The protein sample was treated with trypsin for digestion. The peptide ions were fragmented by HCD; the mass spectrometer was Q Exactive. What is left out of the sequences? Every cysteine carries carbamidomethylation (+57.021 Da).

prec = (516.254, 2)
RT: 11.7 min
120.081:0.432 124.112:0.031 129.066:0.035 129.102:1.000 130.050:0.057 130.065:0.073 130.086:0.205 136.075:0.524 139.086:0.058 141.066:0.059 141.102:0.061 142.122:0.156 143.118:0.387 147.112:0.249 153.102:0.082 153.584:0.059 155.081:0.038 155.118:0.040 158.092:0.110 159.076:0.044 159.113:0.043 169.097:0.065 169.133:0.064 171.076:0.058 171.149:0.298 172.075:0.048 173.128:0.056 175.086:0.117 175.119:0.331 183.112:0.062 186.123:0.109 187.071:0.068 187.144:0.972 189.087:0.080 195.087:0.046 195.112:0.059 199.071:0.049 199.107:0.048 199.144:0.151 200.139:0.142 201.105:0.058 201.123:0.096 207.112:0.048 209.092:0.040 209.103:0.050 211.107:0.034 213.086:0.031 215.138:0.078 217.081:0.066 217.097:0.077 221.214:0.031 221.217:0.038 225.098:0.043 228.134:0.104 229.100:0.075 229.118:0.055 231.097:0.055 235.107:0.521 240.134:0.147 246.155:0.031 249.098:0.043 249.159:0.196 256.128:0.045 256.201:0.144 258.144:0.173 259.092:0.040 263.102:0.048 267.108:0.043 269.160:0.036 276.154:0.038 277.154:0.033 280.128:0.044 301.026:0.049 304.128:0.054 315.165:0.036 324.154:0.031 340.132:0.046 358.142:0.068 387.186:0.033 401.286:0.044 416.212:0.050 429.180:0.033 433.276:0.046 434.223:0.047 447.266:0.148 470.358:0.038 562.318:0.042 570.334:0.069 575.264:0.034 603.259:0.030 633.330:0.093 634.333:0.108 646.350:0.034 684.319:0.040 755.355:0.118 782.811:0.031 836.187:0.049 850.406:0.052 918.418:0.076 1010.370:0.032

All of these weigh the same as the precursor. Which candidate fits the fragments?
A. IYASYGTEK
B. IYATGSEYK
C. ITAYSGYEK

Option A. b and y ions matched to peaks: 7 for A, 5 for B and 4 for C.

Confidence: 99%
Fragment assignments: 147.112 is y1; 276.154 is y2; 434.223 is y4; 684.319 is y6; 755.355 is y7; 918.418 is y8; 277.154 is b2; 129.102 is y1-H2O; 130.086 is y1-NH3; 258.144 is y2-H2O; 416.212 is y4-H2O; 209.103 is y4-NH3++; 249.159 is a2; 136.075 is Y immonium